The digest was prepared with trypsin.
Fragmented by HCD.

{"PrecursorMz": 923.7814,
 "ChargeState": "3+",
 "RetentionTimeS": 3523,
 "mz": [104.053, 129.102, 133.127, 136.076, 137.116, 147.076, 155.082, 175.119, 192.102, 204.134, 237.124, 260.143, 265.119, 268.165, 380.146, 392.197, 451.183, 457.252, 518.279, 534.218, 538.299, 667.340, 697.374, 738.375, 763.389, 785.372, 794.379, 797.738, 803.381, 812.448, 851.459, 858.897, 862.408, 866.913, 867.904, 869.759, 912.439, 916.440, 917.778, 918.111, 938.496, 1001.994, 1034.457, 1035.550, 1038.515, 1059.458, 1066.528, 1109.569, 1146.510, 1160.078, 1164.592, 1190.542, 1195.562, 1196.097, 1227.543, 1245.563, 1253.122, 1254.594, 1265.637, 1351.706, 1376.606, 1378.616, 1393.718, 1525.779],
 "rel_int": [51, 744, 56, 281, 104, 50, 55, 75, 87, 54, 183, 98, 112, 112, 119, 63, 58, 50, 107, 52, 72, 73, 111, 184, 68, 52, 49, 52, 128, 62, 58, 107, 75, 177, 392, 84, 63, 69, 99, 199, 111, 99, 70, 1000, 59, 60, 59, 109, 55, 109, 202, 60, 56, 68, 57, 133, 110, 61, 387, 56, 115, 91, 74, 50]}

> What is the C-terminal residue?
R, that is, arginine.

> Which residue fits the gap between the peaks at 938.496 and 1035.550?
The difference is 97.054, which corresponds to proline (P), residue mass 97.053.

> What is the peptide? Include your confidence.
1) YTDATSKYESVMKTEPSIAEYTVR (99%)

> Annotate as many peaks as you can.
y1 = 175.119, y4 = 538.299, y5 = 667.340, y6 = 738.375, y7 = 851.459, y8 = 938.496, y9 = 1035.550, y9(2+) = 518.279, y10 = 1164.592, y11 = 1265.637, y12 = 1393.718, y12(2+) = 697.374, y17(2+) = 1001.994, y19(2+) = 1109.569, y20(2+) = 1160.078, y22(2+) = 1253.122, b2 = 265.119, b3 = 380.146, b4 = 451.183, b9 = 1059.458, b10 = 1146.510, b11 = 1245.563, b12 = 1376.606, b14(2+) = 803.381, b15(2+) = 867.904, b16(2+) = 916.440, b5-H2O = 534.218, b11-H2O = 1227.543, b14-H2O(2+) = 794.379, b15-H2O(2+) = 858.897, a2 = 237.124, parent-H2O(3+) = 917.778, parent-NH3(3+) = 918.111, int MK = 260.143, immonium M = 104.053, immonium Y = 136.076

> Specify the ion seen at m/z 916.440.
The identity of the m/z 916.440 peak is b16(2+): the first 16 residues (YTDATSKYESVMKTEP), charge 2+.

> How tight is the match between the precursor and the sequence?
By calculation the m/z is 923.7811, which means an error of +0.3 ppm.

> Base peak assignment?
The ion observed at m/z 1035.550 is y9. It represents the last 9 residues (PSIAEYTVR), charge 1+.